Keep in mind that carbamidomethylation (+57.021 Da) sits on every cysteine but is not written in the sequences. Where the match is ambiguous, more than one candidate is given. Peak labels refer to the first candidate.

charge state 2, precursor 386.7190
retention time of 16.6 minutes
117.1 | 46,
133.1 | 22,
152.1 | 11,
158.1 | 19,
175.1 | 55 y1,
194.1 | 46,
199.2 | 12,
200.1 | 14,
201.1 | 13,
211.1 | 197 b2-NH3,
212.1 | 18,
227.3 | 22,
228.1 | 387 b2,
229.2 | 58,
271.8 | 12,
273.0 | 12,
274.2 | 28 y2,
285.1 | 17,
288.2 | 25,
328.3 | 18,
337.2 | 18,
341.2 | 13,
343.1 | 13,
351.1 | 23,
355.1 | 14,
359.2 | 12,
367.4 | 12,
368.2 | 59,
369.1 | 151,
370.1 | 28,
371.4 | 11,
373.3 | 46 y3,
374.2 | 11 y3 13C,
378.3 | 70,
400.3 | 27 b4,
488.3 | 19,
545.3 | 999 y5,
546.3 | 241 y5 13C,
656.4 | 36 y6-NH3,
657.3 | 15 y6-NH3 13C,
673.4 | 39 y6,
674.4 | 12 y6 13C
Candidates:
  VQGDVVR, 99%
Modifications: none
Molecular formula: C32H57N11O11
Bonds covered: 5 of 6
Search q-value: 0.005
Protein: Bifunctional glutamate/proline--tRNA ligase (EPRS1, P07814)
Measured neutral mass: 771.423 Da
Termini: one end was not made by the enzyme
Order not shown by the fragments: G3-D4

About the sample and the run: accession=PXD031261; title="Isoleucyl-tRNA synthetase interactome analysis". The sample comes from Homo sapiens. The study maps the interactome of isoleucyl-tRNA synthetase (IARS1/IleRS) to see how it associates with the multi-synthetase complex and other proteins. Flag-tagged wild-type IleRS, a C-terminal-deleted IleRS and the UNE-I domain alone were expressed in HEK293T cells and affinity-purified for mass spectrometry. Conditions of this sample: strain: HEK293T; material: cells; extract: anti-Flag affinity purification eluate, in-gel tryptic digest. Proteins were digested with trypsin. Precursors were fragmented using CID; instrument: Orbitrap Fusion Lumos. Fragments were measured at unit resolution, so match them within 0.5 m/z.